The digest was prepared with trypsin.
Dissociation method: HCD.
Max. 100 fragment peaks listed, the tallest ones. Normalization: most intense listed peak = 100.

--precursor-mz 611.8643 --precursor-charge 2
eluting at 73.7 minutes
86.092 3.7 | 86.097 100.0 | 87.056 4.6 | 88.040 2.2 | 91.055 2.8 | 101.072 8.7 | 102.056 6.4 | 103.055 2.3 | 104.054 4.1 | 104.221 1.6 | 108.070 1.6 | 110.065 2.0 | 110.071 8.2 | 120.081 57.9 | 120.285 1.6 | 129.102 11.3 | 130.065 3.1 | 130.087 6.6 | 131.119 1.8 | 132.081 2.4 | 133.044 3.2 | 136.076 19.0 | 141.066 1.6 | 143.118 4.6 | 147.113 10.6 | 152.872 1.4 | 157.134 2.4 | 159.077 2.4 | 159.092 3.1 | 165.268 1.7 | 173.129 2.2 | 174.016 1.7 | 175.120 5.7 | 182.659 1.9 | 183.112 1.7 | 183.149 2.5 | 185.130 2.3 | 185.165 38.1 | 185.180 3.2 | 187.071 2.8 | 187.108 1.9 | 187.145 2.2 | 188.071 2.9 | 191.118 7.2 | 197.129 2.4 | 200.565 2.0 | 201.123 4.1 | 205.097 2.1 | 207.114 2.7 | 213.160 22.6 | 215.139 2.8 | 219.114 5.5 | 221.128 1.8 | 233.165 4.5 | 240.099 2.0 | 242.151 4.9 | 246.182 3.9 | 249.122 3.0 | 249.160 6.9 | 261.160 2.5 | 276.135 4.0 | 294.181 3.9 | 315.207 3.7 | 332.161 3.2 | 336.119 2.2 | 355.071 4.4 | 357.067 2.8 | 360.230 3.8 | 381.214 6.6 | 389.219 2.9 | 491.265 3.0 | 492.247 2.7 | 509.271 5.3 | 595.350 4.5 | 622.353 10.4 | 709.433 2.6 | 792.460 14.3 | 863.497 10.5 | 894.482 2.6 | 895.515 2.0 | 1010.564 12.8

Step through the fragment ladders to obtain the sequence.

For the precursor at m/z 611.8643 in charge state 2+, the neutral mass is 1221.714 Da.

With water plus a proton (19.018) as the starting point, the y ladder from the C-terminus reads:
y1 147.113: +128.095 = K
y2 294.181: +147.068 = F
y3 381.214: +87.033 = S
y4 509.271: +128.057 = Q
y5 622.353: +113.082 = L/I
y7 792.460: +170.107 = a gap (could be A + V, or G + L/I, in either order)
y8 863.497: +71.037 = A
y9 1010.564: +147.067 = F
Delta (MH+ - last y): 212.16 = a gap (could be L/I + V, in either order)

b series read N-terminus first; origin at a proton (1.007):
b2 213.160: +212.153 = a gap (could be L/I + V, in either order)
b3 360.230: +147.070 = F

Putting the steps together: [212.153]FA[170.107]LQSFK. This is not a full sequence. L is written for L/I.

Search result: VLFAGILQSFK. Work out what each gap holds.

Gap 212.153 -> VL (212.152)
Gap 170.107 -> GI (170.106)
Total: 1221.712 Da calculated, 1221.714 Da from the precursor.

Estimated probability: 99%
Peaks accounted for: y(1) at 147.113, y(2) at 294.181, y(3) at 381.214, y(4) at 509.271, y(5) at 622.353, y(7) at 792.460, y(8) at 863.497, y(9) at 1010.564, b(2) at 213.160, b(3) at 360.230, y(1)-H2O at 129.102, y(1)-NH3 at 130.087, y(4)-H2O at 491.265, y(4)-NH3 at 492.247, a(2) at 185.165, FA-CO internal at 191.118, FA internal at 219.114, LF-CO internal at 233.165, LQ internal at 242.151, LF internal at 261.160, FAG internal at 276.135, LFAG internal at 389.219, immonium L/I at 86.097, immonium Q at 101.072, immonium F at 120.081